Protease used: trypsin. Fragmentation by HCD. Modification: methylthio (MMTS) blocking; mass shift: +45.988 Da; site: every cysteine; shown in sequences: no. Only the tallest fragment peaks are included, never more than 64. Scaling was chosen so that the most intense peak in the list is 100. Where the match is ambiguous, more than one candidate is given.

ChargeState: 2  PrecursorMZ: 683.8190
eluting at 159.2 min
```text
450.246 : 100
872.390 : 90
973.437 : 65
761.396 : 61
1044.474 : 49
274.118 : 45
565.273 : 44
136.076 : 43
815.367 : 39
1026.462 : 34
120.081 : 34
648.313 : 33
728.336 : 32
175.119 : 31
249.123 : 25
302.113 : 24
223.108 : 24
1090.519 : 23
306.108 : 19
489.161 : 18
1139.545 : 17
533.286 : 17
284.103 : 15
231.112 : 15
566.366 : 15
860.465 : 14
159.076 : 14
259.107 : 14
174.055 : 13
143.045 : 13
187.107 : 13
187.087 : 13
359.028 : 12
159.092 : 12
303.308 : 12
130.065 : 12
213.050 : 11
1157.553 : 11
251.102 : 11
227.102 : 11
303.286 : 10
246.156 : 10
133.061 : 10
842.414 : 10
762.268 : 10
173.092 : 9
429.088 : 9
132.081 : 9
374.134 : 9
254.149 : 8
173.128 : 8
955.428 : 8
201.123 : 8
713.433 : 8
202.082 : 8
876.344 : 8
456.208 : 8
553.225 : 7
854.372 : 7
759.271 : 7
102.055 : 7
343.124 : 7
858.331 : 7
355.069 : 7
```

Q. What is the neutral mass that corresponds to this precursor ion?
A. 1365.623 Da, where the mass equals 2 times (m/z − 1.00728).

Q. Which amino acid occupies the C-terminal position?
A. Arginine, symbol R.

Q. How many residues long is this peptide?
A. 11 residues in total.

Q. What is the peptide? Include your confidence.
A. {"EFDDVIDNIMR": "99%"}

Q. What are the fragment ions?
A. y1+ 175.12; y4+ 533.29; y5+ 648.31; y6+ 761.40; y7+ 860.47; y9+ 1090.52; b2-H2O+ 259.11; b3-H2O+ 374.13; b4-H2O+ 489.16; a1+ 102.06; a2+ 249.12; imm. F 120.08

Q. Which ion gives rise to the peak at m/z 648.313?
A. The signal at m/z 648.313 is annotated y5+: the last 5 residues (DNIMR), charge 1+.

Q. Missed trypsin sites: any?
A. Zero missed sites.

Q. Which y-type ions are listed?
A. y1, y4, y5, y6, y7 and y9.

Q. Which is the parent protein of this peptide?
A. Transcription factor EB (Tfeb, Q9R210), residues 155 to 165.